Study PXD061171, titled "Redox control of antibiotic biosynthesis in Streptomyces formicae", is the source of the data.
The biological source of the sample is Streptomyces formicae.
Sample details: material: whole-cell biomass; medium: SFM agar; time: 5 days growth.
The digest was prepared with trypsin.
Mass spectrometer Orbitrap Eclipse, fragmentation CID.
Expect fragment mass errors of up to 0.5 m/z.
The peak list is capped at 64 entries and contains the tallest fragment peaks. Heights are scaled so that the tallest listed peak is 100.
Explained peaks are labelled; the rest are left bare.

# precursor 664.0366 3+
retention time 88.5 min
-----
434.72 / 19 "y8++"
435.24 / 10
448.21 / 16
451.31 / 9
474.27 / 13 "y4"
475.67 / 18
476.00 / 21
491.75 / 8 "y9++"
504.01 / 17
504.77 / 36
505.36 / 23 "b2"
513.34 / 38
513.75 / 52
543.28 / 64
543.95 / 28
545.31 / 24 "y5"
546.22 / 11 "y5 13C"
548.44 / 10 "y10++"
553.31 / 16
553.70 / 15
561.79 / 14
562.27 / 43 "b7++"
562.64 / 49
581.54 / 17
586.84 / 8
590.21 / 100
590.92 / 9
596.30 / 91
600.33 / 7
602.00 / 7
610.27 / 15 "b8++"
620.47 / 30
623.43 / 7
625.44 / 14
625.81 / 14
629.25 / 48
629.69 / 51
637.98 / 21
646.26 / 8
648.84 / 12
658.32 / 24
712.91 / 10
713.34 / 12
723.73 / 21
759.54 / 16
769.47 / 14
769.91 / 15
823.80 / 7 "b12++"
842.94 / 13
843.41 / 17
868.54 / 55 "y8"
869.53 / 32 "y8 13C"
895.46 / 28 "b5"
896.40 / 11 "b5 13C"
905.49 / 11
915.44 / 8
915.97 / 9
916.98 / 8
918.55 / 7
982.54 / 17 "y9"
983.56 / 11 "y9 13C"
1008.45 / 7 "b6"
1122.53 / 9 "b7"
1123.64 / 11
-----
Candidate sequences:
* [+304.2071]-VTTC[+57.0215]ELNPLLAEVAR	0.90
Formula: C80[13C]7H149N21[15N]2O27S | Theoretical neutral mass: 1989.0890 Da | Error: -0.5 ppm | Matched intensity: 25% | Cleavages seen: 8 of 14 | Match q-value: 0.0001 | From protein: Protein arginine N-methyltransferase 1 (KY5_0478c, A0A291Q1Y4) | Protein positions: 137-151 | Organism: Streptomyces formicae | Neutral mass: 1989.088 Da | Stretches of unproven order: V1-T2, T3-E5, V13-R15